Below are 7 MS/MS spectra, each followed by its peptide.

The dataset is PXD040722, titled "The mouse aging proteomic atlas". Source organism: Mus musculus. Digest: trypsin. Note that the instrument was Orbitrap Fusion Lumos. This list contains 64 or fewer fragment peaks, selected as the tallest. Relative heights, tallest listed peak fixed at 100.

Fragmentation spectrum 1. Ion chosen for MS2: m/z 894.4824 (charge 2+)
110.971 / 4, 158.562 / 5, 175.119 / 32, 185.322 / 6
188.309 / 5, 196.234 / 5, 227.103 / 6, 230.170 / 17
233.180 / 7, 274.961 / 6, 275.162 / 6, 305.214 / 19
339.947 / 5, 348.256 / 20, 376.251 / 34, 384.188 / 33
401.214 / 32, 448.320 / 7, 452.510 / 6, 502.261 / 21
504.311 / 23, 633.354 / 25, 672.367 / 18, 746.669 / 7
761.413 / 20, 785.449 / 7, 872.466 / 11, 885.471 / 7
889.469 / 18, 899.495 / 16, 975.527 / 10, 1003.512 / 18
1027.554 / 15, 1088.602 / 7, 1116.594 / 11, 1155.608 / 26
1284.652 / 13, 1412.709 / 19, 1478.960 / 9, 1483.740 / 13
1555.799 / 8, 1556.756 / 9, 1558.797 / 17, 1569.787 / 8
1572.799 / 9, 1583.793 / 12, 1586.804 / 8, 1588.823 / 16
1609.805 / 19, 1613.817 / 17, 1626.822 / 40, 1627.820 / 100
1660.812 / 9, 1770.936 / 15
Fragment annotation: 175.119 y1+ +R; 401.214 y3+ +PE; 502.261 y4+ +T; 672.367 y6+ +GL; 785.449 y7+ +L; 899.495 y8+ +N; 1027.554 y9+ +Q; 1155.608 y10+ +Q; 1284.652 y11+ +E; 1412.709 y12+ +Q; 376.251 b1+ +[TMTpro]-A; 504.311 b2+ +Q; 633.354 b3+ +E; 761.413 b4+ +Q; 889.469 b5+ +Q; 1003.512 b6+ +N; 1116.594 b7+ +L; 384.188 y3-NH3+; 348.256 a1+; 1088.602 a7+; 885.471 prec-H2O++; 227.103 internal PE; 305.214 tag ion
ID: [TMTpro]-AQEQQNLGLTPER, 0.99
PTMs: a TMTpro tag on the N-terminus | Cleavages seen: 10 of 12 | Taxon: Mus musculus | Neutral mass: 1786.950 Da

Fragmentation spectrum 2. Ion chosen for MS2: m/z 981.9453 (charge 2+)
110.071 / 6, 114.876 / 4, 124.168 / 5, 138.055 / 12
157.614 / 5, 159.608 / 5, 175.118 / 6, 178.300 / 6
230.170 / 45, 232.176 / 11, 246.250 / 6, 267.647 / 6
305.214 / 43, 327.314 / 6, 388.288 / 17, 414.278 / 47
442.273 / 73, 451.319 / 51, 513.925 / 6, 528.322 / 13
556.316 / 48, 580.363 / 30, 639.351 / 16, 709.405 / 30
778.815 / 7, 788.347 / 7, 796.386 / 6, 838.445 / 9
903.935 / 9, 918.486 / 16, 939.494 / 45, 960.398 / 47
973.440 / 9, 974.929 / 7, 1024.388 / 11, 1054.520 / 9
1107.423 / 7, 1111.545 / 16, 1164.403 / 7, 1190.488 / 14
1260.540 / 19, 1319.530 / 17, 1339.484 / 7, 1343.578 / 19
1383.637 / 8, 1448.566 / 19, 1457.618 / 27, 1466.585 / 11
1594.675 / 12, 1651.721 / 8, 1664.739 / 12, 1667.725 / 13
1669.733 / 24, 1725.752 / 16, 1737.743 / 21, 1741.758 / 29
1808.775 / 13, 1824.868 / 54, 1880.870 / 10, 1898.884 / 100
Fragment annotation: 451.319 y1+ +K[+304.2071]; 580.363 y2+ +E; 709.405 y3+ +E; 838.445 y4+ +E; 939.494 y5+ +T; 1054.520 y6+ +D; 1111.545 y7+ +G; 1260.540 y8+ +C[+45.9877]; 442.273 b1+ +[+304.2071]-H; 556.316 b2+ +N; 1024.388 b6+; 1343.578 y9-CH4SO+; 1457.618 y10-CH4SO+; 639.351 b3-CH4SO+; 788.347 b4-CH4SO+; 960.398 b6-CH4SO+; 1107.423 b7-H2O+; 1190.488 b8-CH4SO+; 1319.530 b9-CH4SO+; 1448.566 b10-CH4SO+; 414.278 a1+; 528.322 a2+; 973.440 prec-NH3++; 110.071 imm. H; 305.214 tag ion
ID: [+304.2071]-HNM[+15.9949]C[+45.9877]GDTEEEK[+304.2071], 0.90
Taxon: Mus musculus | Neutral mass: 1961.876 Da

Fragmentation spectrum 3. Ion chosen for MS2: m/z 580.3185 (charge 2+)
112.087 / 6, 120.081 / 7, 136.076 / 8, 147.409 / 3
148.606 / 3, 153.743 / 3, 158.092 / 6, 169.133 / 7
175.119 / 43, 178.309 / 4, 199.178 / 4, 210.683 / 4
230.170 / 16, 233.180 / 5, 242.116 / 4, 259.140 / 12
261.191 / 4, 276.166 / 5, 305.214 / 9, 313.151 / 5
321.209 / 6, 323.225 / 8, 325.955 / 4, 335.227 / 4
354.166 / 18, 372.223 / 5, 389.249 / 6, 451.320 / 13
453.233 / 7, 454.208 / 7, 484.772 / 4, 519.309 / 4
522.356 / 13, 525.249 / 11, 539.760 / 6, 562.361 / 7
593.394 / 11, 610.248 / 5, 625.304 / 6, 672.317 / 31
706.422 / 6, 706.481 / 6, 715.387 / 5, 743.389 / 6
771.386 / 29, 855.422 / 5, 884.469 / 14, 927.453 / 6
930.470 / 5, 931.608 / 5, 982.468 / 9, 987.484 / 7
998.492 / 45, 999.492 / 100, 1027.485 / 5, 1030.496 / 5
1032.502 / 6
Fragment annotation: 175.119 y1+ +R; 276.166 y2+ +T; 389.249 y3+ +L; 706.422 y6+ +AFV; 454.208 b1+ +[+304.2071]-C[+45.9877]; 525.249 b2+ +A; 672.317 b3+ +F; 771.386 b4+ +V; 884.469 b5+ +L; 158.092 y1-NH3+; 259.140 y2-NH3+; 372.223 y3-NH3+; 743.389 a4+; 112.087 imm. R-NH3; 120.081 imm. F; 305.214 tag ion
ID: [+304.2071]-C[+45.9877]AFVLTR, 0.90
Taxon: Mus musculus | Neutral mass: 1158.622 Da

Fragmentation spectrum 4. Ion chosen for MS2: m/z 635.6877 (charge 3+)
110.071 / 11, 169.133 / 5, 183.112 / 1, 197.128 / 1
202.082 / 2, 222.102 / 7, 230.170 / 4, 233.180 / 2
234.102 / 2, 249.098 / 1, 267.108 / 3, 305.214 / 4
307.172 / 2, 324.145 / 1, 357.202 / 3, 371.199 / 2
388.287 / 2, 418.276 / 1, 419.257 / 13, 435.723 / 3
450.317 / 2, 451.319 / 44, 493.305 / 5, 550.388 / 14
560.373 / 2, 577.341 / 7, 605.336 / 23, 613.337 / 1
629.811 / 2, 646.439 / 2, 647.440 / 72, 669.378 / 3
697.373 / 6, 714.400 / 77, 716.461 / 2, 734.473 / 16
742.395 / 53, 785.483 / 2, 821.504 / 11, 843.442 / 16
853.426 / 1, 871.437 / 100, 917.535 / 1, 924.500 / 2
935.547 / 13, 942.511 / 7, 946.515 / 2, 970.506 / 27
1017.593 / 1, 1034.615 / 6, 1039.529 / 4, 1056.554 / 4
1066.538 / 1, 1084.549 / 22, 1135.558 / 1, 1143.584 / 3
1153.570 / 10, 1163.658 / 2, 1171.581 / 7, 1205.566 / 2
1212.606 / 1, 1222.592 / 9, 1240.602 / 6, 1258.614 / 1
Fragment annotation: 451.319 y1+ +K[TMTpro]; 550.388 y2+ +V; 647.440 y3+ +P; 734.473 y4+ +S; 821.504 y5+ +S; 935.547 y6+ +N; 1034.615 y7+ +V; 1163.658 y8+ +E; 419.257 b1+ +[TMTpro]-N; 605.336 b2+ +W; 742.395 b3+ +H; 871.437 b4+ +E; 970.506 b5+ +V; 1084.549 b6+ +N; 1171.581 b7+ +S; 1258.614 b8+ +S; 629.811 b8++; 716.461 y4-H2O+; 917.535 y6-H2O+; 1017.593 y7-NH3+; 853.426 b4-H2O+; 1066.538 b6-H2O+; 1153.570 b7-H2O+; 1240.602 b8-H2O+; 577.341 a2+; 714.400 a3+; 843.442 a4+; 942.511 a5+; 1056.554 a6+; 1143.584 a7+; 169.133 internal PV-CO; 197.128 internal PV; 202.082 internal NS; 249.098 internal HE-H2O; 267.108 internal HE; 324.145 internal WH; 110.071 imm. H; 305.214 tag ion
ID: [TMTpro]-NWHEVNSSPVK[TMTpro], 0.99
PTMs: a TMTpro tag on the N-terminus and a TMTpro tag on K11 | Cleavages seen: 10 of 10 | Taxon: Mus musculus | Neutral mass: 1904.041 Da

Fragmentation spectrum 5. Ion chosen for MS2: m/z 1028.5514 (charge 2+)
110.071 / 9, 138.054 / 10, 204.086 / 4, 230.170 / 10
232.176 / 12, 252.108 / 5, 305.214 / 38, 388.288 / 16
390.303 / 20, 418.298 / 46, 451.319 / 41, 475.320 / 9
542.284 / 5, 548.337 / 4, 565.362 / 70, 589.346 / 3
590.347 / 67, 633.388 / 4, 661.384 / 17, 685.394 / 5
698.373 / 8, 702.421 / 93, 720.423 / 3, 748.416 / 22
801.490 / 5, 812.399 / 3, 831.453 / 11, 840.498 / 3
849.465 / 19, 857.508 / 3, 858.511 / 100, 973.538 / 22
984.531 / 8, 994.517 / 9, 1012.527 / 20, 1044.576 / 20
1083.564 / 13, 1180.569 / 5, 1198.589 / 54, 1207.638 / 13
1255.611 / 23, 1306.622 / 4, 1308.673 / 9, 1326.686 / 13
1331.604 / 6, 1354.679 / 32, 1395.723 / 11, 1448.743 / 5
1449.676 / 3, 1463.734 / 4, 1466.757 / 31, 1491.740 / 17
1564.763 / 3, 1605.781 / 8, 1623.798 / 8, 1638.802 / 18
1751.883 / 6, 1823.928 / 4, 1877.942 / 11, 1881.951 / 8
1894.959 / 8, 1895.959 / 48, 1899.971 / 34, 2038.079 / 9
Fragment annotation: 451.319 y1+ +K[TMTpro]; 565.362 y2+ +N; 702.421 y3+ +H; 801.490 y4+ +V; 858.511 y5+ +G; 973.538 y6+ +D; 1044.576 y7+ +A; 1207.638 y8+ +Y; 1395.723 y10+ +ST; 1466.757 y11+ +A; 1638.802 y13+ +GD; 418.298 b1+ +[TMTpro]-L; 475.320 b2+ +G; 590.347 b3+ +D; 661.384 b4+ +A; 748.416 b5+ +S; 849.465 b6+ +T; 1012.527 b7+ +Y; 1083.564 b8+ +A; 1198.589 b9+ +D; 1255.611 b10+ +G; 1354.679 b11+ +V; 1491.740 b12+ +H; 1605.781 b13+ +N; 548.337 y2-NH3+; 685.394 y3-NH3+; 1448.743 y11-H2O+; 1564.763 y12-NH3+; 831.453 b6-H2O+; 994.517 b7-H2O+; 1180.569 b9-H2O+; 390.303 a1+; 633.388 a4+; 720.423 a5+; 984.531 a7+; 1326.686 a11+; 1463.734 a12+; 252.108 internal HN; 110.071 imm. H; 305.214 tag ion
ID: [TMTpro]-LGDASTYADGVHNK[TMTpro], 0.99
PTMs: a TMTpro tag on the N-terminus and a TMTpro tag on K14 | Cleavages seen: 13 of 13 | Taxon: Mus musculus | Neutral mass: 2055.088 Da

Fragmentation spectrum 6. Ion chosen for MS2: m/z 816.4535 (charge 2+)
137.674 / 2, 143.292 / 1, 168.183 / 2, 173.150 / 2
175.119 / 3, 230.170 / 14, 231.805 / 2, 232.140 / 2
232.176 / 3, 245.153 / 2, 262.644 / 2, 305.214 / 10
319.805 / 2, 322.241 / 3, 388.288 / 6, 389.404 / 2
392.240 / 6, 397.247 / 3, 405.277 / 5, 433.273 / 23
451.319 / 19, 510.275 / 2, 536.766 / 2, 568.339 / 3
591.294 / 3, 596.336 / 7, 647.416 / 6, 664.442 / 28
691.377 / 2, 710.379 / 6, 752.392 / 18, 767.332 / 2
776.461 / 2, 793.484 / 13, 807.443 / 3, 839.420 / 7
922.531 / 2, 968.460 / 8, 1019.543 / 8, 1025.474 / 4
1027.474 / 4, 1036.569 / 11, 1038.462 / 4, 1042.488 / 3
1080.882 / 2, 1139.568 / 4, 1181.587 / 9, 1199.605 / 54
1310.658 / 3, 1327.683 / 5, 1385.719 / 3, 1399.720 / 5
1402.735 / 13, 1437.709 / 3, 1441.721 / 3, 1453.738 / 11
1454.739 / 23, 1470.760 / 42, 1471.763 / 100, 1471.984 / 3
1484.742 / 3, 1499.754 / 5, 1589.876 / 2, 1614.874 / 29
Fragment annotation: 451.319 y1+ +K[TMTpro]; 664.442 y3+ +GR; 793.484 y4+ +E; 397.247 y4++; 922.531 y5+ +E; 1036.569 y6+ +N; 433.273 b1+ +[TMTpro]-Q; 596.336 b2+ +Y; 710.379 b3+ +N; 839.420 b4+ +E; 968.460 b5+ +E; 1181.587 b7+ +GR; 591.294 b7++; 647.416 y3-NH3+; 776.461 y4-NH3+; 1019.543 y6-NH3+; 510.275 y6-NH3++; 405.277 a1+; 568.339 a2+; 807.443 prec-H2O++; 305.214 tag ion
ID: [TMTpro]-QYNEEGRK[TMTpro], 0.99
PTMs: a TMTpro tag on the N-terminus and a TMTpro tag on K8 | Cleavages seen: 6 of 7 | Taxon: Mus musculus | Neutral mass: 1630.892 Da

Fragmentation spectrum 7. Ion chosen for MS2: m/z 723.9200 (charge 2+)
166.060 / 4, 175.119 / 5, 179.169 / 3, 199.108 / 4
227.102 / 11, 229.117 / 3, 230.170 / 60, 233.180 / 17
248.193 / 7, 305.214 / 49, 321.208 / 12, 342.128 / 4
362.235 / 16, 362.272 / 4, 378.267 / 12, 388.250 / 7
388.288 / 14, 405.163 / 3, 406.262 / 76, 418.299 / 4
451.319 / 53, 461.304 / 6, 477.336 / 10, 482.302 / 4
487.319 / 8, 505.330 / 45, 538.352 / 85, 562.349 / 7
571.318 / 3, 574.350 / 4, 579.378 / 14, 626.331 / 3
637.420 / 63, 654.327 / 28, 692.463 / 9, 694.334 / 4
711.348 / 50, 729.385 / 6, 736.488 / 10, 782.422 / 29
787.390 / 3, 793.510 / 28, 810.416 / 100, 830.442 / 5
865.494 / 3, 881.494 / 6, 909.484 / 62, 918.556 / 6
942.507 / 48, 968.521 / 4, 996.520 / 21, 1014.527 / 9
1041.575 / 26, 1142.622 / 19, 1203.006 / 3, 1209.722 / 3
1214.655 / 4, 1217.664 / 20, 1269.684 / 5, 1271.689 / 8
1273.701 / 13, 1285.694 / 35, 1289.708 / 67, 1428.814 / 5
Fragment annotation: 451.319 y1+ +K[+304.2071]; 538.352 y2+ +S; 637.420 y3+ +V; 736.488 y4+ +V; 793.510 y5+ +G; 942.507 y6+ +C[+45.9877]; 1041.575 y7+ +V; 406.262 b1+ +[+304.2071]-T; 505.330 b2+ +V; 654.327 b3+ +C[+45.9877]; 711.348 b4+ +G; 810.416 b5+ +V; 909.484 b6+ +V; 996.520 b7+ +S; 388.250 y5-H2O++; 487.319 b2-H2O+; 378.267 a1+; 477.336 a2+; 626.331 a3+; 782.422 a5+; 881.494 a6+; 968.521 a7+; 405.163 internal VC[+45.9877]GV; 305.214 tag ion
ID: [+304.2071]-TVC[+45.9877]GVVSK[+304.2071], 0.90
Taxon: Mus musculus | Neutral mass: 1445.825 Da